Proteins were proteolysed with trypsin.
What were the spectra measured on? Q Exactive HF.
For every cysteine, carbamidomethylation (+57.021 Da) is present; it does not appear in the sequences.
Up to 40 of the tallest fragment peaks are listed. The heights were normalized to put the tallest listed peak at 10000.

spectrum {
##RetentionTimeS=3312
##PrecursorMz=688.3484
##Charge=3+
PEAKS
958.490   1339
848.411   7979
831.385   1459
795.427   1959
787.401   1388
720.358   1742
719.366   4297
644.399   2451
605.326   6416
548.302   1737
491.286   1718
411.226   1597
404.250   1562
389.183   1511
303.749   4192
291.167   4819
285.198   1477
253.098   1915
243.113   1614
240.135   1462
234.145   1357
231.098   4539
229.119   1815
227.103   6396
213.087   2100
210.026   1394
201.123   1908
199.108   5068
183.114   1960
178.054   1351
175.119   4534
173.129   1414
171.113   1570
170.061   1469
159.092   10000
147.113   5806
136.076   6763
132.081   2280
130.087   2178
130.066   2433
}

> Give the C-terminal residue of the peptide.
K (lysine).

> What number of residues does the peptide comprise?
Residues: 20.

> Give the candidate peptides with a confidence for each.
1. EKGPDFLVTEVENGGSLGSK - 99%

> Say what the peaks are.
147.113 y_1; 234.145 y_2; 291.167 y_3; 404.250 y_4; 491.286 y_5; 548.302 y_6; 605.326 y_7; 719.366 y_8; 848.411 y_9; 787.401 b_7; 130.087 y_1-NH3; 831.385 y_9-NH3; 958.490 y_19-H2O²⁺; 240.135 b_2-H2O

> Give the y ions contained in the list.
y1, y2, y3, y4, y5, y6, y7, y8 and y9.